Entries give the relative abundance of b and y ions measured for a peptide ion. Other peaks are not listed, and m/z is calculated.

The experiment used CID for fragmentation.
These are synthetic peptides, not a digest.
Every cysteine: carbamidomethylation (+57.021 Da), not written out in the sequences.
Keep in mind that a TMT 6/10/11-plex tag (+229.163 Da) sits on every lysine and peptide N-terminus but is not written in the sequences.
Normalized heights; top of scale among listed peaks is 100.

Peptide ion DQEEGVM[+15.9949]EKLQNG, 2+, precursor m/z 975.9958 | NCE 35
345.197	40	b1
602.298	40	b3
731.341	60	b4
760.887	40	b9^2+
788.483	60	y5
817.429	40	b10^2+
881.458	80	b11^2+
887.431	40	b6
938.480	100	b12^2+
1220.651	20	y9
1606.794	20	y12

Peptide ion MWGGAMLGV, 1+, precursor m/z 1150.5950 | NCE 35
361.211	4	b1
547.291	10	y6
604.312	8	y7
661.333	10	b4
732.370	36	b5
790.392	6	y8
863.411	83	b6
976.495	83	b7
1033.516	100	b8

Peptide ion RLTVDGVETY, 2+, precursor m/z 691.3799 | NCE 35
283.129	4	y2
386.271	2	b1
407.753	100	b5^2+
412.171	1	y3
436.264	5	b6^2+
485.798	9	b7^2+
499.355	1	b2
550.319	44	b8^2+
568.261	3	y5
600.403	37	b3
699.471	3	b4
814.498	54	b5
871.520	2	b6
970.588	9	b7
1099.631	11	b8
1200.679	2	b9

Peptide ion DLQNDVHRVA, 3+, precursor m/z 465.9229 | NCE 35
241.645	32	y4^2+
291.180	53	y5^2+
345.197	47	b1
348.693	11	y6^2+
405.714	16	y7^2+
458.281	26	b2
482.283	100	y4
526.286	16	y9^2+
581.352	32	y5
586.340	47	b3
604.323	21	b8^2+
696.379	16	y6
700.383	5	b4
810.422	11	y7
815.410	53	b5
914.478	11	b6